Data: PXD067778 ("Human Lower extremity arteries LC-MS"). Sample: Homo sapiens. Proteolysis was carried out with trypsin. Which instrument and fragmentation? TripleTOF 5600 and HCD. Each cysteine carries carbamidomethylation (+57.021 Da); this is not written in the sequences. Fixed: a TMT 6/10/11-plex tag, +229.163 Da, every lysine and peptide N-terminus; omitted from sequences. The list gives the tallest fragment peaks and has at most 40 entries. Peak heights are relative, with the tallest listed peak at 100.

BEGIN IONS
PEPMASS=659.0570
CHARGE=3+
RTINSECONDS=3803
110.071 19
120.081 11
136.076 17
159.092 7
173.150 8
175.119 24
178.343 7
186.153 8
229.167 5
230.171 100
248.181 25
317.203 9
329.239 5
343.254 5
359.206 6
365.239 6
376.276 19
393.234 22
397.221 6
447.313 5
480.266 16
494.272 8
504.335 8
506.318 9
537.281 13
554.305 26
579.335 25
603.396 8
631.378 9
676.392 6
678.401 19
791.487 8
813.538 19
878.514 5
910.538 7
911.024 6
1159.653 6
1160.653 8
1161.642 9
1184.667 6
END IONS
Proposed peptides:
  SYVVLSWKPPGQR (99%)
Monoisotopic mass: 1974.1457 Da; Precursor error: +1.8 ppm; Share of listed intensity explained: 53%; Bonds covered: 8 of 12; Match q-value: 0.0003; Source protein: Myomesin-1 (MYOM1, P52179); Residues the ladder does not order: W7-K8, P9-Q12
Assignments:
* 175.119 = y1
* 554.305 = y5
* 1184.667 = y8
* 317.203 = b1
* 480.266 = b2
* 579.335 = b3
* 678.401 = b4
* 791.487 = b5
* 878.514 = b6
* 537.281 = y5-NH3
* 631.378 = SWK internal
* 136.076 = imm. Y
* 159.092 = imm. W
* 230.171 = whole tag